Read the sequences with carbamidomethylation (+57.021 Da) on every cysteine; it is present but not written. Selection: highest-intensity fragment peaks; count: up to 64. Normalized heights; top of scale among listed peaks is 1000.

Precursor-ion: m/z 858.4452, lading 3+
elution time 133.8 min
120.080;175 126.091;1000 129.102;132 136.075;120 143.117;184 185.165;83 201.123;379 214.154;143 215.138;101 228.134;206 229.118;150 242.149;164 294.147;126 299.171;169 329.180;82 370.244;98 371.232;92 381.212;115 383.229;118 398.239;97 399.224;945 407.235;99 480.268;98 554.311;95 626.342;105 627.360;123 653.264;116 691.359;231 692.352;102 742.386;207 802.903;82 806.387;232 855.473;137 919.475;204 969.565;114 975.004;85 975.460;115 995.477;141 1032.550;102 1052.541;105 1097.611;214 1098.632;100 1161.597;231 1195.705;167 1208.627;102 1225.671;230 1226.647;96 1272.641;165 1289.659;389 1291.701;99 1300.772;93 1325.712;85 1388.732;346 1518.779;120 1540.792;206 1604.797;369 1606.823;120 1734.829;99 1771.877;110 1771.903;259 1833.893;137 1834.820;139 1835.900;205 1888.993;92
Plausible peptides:
- DLK[Acetyl]AGVITESEVQEIIDHFIM[Oxidation]K (strong, 90%)
Theoretical neutral mass: 2572.3095 Da
Mass error: +1.7 ppm
Share of listed intensity explained: 67%
Cleavages seen: 15 of 21
Protein: Formate acetyltransferase (pflB, Q99WZ7)
Location: 286-307
Precursor neutral mass: 2572.314 Da
Identified fragments:
| m/z | ion |
|---|---|
| 294.15 | y2 |
| 407.24 | y3 |
| 554.31 | y4 |
| 691.36 | y5 |
| 806.39 | y6 |
| 919.48 | y7 |
| 1032.55 | y8 |
| 1161.60 | y9 |
| 1289.66 | y10 |
| 1388.73 | y11 |
| 1604.80 | y13 |
| 802.90 | y13++ |
| 1052.54 | y18++ |
| 229.12 | b2 |
| 399.22 | b3 |
| 626.34 | b6 |
| 129.10 | y1-H2O |
| 627.36 | y5-CH4SO |
| 742.39 | y6-CH4SO |
| 855.47 | y7-CH4SO |
| 1272.64 | y10-NH3 |
| 1540.79 | y13-CH4SO |
| 381.21 | b3-H2O |
| 201.12 | a2 |
| 371.23 | a3 |
| 214.15 | int(K[Acetyl]A-CO) |
| 215.14 | int(IT) |
| 228.13 | int(VQ) |
| 242.15 | int(K[Acetyl]A) |
| 299.17 | int(K[Acetyl]AG) |
| 398.24 | int(K[Acetyl]AGV) |
| 120.08 | F immonium |
| 126.09 | K(ac)-NH3 immonium |
| 143.12 | K(ac) immonium |

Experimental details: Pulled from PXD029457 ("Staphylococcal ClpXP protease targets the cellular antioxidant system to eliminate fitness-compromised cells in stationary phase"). The biological source of the sample is Staphylococcus aureus. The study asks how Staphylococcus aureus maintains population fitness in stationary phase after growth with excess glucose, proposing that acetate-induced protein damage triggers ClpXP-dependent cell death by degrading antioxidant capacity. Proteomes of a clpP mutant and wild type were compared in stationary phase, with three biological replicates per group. Enzyme used for proteolysis: trypsin. The instrument used was Orbitrap Fusion Lumos.